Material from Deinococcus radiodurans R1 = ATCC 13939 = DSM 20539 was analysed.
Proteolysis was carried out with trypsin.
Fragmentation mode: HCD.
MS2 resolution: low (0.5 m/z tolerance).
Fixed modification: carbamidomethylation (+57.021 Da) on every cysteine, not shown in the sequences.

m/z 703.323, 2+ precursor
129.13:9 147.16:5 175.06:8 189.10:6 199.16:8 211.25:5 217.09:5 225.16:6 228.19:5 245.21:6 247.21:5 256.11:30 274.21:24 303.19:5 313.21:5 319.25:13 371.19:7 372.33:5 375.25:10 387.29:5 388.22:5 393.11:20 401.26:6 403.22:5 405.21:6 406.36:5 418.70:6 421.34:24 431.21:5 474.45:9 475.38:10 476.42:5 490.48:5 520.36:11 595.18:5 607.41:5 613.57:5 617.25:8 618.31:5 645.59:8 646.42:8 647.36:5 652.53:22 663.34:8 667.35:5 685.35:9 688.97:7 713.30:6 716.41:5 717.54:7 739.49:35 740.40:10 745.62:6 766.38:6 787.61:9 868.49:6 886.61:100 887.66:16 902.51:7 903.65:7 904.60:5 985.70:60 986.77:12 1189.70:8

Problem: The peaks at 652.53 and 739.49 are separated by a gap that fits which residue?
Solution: The separation is 86.96, consistent with serine (S) at residue mass 87.03.

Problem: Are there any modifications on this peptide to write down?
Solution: No.

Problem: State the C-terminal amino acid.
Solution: R, arginine.

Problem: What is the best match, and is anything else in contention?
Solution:
#1 DTGFVFSGFEGSR (confidence 99%)

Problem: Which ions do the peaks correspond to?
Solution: 175.06 [y1]; 319.25 [y3]; 652.53 [y6]; 739.49 [y7]; 886.61 [y8]; 985.70 [y9]; 1189.70 [y11]; 217.09 [b2]; 274.21 [b3]; 421.34 [b4]; 520.36 [b5]; 667.35 [b6]; 245.21 [y2-NH3]; 868.49 [y8-H2O]; 199.16 [b2-H2O]; 256.11 [b3-H2O]; 403.22 [b4-H2O]; 189.10 [a2]; 740.40 [y7 13C]; 887.66 [y8 13C]; 986.77 [y9 13C]

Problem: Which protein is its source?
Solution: Ribonucleoside-diphosphate reductase (DR_B0108, Q9RZL7), residues 511 to 523.

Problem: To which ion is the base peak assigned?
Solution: m/z: 886.61 | Ion: y8 | Description: the last 8 residues (FSGFEGSR), charge 1+

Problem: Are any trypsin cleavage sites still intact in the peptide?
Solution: Count: 0.

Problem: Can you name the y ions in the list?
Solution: y1, y3, y6, y7, y8, y9 and y11.